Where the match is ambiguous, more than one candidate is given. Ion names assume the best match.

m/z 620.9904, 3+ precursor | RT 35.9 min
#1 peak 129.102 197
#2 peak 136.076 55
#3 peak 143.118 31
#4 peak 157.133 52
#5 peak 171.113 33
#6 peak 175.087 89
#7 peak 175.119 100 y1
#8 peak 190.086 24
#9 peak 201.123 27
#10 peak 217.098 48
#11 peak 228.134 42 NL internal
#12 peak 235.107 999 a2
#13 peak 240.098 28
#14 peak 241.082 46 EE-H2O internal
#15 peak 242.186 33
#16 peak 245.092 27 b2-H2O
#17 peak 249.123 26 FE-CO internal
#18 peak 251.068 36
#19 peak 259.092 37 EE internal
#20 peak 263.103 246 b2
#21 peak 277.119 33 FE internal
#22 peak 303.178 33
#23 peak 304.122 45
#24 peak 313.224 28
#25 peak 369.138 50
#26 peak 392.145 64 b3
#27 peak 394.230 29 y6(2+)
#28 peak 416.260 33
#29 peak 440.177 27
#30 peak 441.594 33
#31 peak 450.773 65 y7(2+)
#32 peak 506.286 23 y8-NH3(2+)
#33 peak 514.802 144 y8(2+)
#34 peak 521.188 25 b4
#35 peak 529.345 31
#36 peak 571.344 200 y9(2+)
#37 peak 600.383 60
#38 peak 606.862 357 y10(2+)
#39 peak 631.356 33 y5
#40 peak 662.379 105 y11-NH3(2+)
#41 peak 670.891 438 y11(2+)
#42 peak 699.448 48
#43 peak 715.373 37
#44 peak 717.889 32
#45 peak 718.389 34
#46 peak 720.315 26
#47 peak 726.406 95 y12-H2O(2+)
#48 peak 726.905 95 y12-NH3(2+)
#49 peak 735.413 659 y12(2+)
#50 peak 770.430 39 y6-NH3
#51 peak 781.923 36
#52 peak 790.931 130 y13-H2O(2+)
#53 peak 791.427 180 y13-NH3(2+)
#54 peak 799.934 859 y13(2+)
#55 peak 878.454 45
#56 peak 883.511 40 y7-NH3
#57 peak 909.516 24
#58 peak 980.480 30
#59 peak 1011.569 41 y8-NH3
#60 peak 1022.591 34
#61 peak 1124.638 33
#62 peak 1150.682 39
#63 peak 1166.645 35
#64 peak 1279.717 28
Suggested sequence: DFEEQALQLRQNLTR
How sure: 99%
Also possible: none
Backbone bonds with an ion: 10 of 14
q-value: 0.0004
Precursor neutral mass: 1859.949 Da
Residues the ladder does not order: D1-F2, Q11-T14

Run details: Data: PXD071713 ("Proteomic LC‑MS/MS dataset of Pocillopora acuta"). Sample: Pocillopora acuta. Conditions of this sample: material: whole larvae (pool of 10); time: planula larva. Peptides were produced with trypsin as the protease. Note that the data were acquired on Q Exactive HF with HCD fragmentation.